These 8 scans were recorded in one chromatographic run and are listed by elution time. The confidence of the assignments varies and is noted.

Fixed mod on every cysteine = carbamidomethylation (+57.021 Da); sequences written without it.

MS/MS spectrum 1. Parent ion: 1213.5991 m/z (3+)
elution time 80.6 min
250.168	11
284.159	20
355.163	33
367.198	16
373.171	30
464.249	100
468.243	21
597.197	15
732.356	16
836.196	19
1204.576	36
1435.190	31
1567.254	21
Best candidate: TTSTIYTPVSGTISSINTDLKDHPEVVNSDPYGK with an M+2 precursor
ID confidence: tentative
Interpreted peaks:
m/z 284.159: internal-PVS
m/z 367.198: y3
m/z 373.171: b4-H2O
m/z 464.249: y4
m/z 1204.576: y11
m/z 1435.190: y27(2+)
m/z 1567.254: y29(2+)

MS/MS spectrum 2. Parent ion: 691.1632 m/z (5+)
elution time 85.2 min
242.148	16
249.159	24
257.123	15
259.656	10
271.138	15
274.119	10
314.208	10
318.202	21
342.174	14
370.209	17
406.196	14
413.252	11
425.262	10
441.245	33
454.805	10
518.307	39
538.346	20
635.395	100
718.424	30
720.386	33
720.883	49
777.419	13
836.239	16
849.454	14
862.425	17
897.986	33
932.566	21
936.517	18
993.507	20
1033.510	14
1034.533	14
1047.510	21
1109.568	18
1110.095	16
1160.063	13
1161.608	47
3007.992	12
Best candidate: TVIAFQAHHIDPAFYDRFYPQPSLPLIHR with an M+2 precursor
ID confidence: tentative
Interpreted peaks:
m/z 314.208: b3
m/z 318.202: y5(2+)
m/z 425.262: y3
m/z 538.346: y4
m/z 635.395: y5
m/z 932.566: y8

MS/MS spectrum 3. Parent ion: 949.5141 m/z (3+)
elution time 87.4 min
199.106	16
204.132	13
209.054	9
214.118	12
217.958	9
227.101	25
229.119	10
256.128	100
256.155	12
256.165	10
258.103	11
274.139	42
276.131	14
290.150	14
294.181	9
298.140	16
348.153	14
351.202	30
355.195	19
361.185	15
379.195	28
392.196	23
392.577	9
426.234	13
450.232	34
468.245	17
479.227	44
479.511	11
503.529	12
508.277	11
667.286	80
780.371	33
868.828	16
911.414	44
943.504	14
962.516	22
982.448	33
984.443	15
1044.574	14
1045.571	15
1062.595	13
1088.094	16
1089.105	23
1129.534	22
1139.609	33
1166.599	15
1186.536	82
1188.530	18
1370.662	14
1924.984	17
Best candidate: EPAVAVPEKPIEALEQVAETTRPELK with an M+2 precursor
ID confidence: tentative
Interpreted peaks:
m/z 199.106: a2
m/z 227.101: b2
m/z 298.140: b3
m/z 379.195: b4-H2O
m/z 450.232: b5-H2O
m/z 468.245: b5
m/z 962.516: y17(2+)
m/z 1044.574: y9
m/z 1045.571: y9 13C
m/z 1139.609: y20(2+)

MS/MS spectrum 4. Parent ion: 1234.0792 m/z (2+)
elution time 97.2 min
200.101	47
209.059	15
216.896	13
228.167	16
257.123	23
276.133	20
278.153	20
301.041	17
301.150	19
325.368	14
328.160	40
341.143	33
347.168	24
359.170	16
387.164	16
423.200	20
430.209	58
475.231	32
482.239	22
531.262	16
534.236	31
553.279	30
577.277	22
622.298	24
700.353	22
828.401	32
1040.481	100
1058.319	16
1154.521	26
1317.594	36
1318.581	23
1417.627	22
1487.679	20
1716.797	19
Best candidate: AGAQFFQTQAVYNPDQFAGFMK with an M+1 precursor
ID confidence: confident
Interpreted peaks:
m/z 200.101: b3
m/z 257.123: internal-GAQ
m/z 276.133: internal-QF
m/z 278.153: y2
m/z 301.150: internal-TQA
m/z 328.160: b4
m/z 341.143: internal-PDQ
m/z 347.168: internal-AQF
m/z 423.200: internal-QFF
m/z 475.231: b5
m/z 482.239: y4
m/z 553.279: y5
m/z 622.298: b6
m/z 700.353: y6
m/z 828.401: y7
m/z 1040.481: y9
m/z 1154.521: y10
m/z 1317.594: y11
m/z 1487.679: y13
m/z 1716.797: y15

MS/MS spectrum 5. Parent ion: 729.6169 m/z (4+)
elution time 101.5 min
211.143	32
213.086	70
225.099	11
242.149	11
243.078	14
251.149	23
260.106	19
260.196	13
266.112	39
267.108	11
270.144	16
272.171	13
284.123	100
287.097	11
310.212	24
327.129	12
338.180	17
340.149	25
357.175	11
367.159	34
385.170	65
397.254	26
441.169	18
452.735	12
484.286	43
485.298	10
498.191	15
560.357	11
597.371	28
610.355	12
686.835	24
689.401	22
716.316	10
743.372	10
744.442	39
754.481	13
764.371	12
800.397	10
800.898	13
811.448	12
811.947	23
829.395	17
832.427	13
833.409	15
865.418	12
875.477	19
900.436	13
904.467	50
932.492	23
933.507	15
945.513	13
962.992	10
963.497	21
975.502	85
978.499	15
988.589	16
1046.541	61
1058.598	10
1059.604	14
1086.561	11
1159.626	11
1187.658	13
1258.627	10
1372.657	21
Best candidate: DPATPLVIHEWGPGN[Deamidated]GNLAACFLSHLK
ID confidence: leaning
Next best: DPATPLVIHEWGPGNGN[Deamidated]LAACFLSHLK - doubtful
Interpreted peaks, taking the likeliest candidate:
m/z 211.143: internal-PL
m/z 213.086: b2
m/z 225.099: internal-SH
m/z 251.149: internal-IH
m/z 260.196: y2
m/z 266.112: b3-H2O
m/z 267.108: internal-HE
m/z 270.144: internal-PAT
m/z 284.123: b3
m/z 287.097: internal-N[Deamidated]GN
m/z 310.212: internal-PLV
m/z 327.129: internal-GPGN[Deamidated]
m/z 338.180: internal-LSH
m/z 357.175: a4
m/z 367.159: b4-H2O
m/z 385.170: b4
m/z 397.254: y3
m/z 441.169: internal-PGN[Deamidated]GN
m/z 452.735: y7(2+)
m/z 484.286: y4
m/z 560.357: internal-PLVIH
m/z 597.371: y5
m/z 744.442: y6
m/z 800.397: y15(2+)
m/z 800.898: y15(2+) 13C
m/z 904.467: y7
m/z 975.502: y8
m/z 1046.541: y9
m/z 1159.626: y10

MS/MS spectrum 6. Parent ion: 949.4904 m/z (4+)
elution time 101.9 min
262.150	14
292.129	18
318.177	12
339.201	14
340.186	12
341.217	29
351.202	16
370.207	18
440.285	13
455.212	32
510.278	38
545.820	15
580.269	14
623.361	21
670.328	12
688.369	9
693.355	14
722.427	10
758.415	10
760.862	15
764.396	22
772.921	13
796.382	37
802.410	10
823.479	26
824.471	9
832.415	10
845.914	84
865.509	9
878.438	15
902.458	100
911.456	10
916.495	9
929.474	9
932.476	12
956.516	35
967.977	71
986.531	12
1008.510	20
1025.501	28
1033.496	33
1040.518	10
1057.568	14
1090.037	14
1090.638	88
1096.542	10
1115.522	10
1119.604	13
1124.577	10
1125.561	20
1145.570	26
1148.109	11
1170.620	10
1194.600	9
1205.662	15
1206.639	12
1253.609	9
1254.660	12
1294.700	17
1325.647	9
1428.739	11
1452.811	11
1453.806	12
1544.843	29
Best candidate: REQAGQPAGLHPYDAVLMMLAPLEDPGLTVLPTHR with an M+1 precursor
ID confidence: confident
Interpreted peaks:
m/z 339.201: internal-PAGL
m/z 340.186: internal-PLE
m/z 455.212: internal-PLED
m/z 510.278: y4
m/z 545.820: y10(2+)
m/z 623.361: y5
m/z 670.328: b6
m/z 722.427: y6
m/z 760.862: b14(2+)
m/z 772.921: y14(2+)
m/z 796.382: b15(2+)
m/z 823.479: y7
m/z 845.914: b16(2+)
m/z 902.458: b17(2+)
m/z 929.474: y25(3+)
m/z 967.977: b18(2+)
m/z 1008.510: b10
m/z 1033.496: b19(2+)
m/z 1090.037: b20(2+)
m/z 1090.638: y10
m/z 1125.561: b21(2+)
m/z 1145.570: b11
m/z 1205.662: y11
m/z 1544.843: y14

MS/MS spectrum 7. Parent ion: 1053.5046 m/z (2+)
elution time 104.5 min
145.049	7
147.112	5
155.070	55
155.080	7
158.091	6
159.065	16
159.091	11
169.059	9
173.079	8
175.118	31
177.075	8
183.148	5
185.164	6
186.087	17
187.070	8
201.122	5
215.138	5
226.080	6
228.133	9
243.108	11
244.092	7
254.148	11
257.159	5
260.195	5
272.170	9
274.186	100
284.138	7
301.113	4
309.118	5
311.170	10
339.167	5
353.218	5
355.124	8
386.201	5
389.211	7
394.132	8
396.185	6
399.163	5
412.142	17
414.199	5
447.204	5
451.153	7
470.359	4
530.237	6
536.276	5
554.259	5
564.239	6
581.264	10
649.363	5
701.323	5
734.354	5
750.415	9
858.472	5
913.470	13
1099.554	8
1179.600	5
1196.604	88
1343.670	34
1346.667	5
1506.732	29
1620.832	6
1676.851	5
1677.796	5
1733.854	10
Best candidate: GQGEGGLYFPWYTIFDVR with an M+1 precursor
ID confidence: confident
Interpreted peaks:
m/z 158.091: a2
m/z 159.091: imm. W
m/z 169.059: b2-NH3
m/z 175.118: y1
m/z 186.087: b2
m/z 187.070: internal-GE
m/z 215.138: internal-TI
m/z 226.080: b3-NH3
m/z 228.133: internal-GGL
m/z 243.108: b3
m/z 244.092: internal-GEG
m/z 257.159: y2-NH3
m/z 274.186: y2
m/z 284.138: internal-PW
m/z 301.113: internal-GEGG
m/z 355.124: b4-NH3
m/z 389.211: y3
m/z 412.142: b5-NH3
m/z 536.276: y4
m/z 581.264: b7-H2O
m/z 649.363: y5
m/z 750.415: y6
m/z 913.470: y7
m/z 1099.554: y8
m/z 1196.604: y9
m/z 1343.670: y10
m/z 1506.732: y11
m/z 1676.851: y13
m/z 1733.854: y14

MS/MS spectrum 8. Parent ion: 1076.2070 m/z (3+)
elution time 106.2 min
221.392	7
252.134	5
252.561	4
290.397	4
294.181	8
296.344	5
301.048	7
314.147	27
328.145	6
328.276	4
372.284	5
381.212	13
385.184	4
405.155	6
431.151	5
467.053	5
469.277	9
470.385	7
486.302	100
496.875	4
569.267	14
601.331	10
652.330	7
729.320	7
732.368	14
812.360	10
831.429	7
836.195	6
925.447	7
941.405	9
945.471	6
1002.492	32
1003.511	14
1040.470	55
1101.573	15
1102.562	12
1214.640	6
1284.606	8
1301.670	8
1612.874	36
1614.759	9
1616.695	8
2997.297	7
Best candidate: VPDPATACLDPFCAVPTLSLVGNVMDPITR
ID confidence: fairly confident
Interpreted peaks:
m/z 405.155: internal-PFC
m/z 469.277: y4-NH3
m/z 486.302: y4
m/z 601.331: y5
m/z 652.330: b7
m/z 732.368: y6
m/z 812.360: b8
m/z 831.429: y7
m/z 925.447: b9
m/z 945.471: y8
m/z 1002.492: y9
m/z 1040.470: b10
m/z 1101.573: y10
m/z 1214.640: y11
m/z 1284.606: b12
m/z 1301.670: y12
m/z 1612.874: y15
m/z 1614.759: b15

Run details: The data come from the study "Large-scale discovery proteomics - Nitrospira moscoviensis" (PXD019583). The sample analysed here came from Nitrospira moscoviensis. The sample: run type: fraction series; strain: M-1; genome: NZ_CP011801.1; material: cells; medium: NOB mineral salts medium with nitrite; setting: membrane bioreactor, steady state; extract: soluble protein fraction, high pH reversed-phase fractionated; fraction: high pH fraction 8. For digestion, trypsin was used. Which instrument? Q Exactive.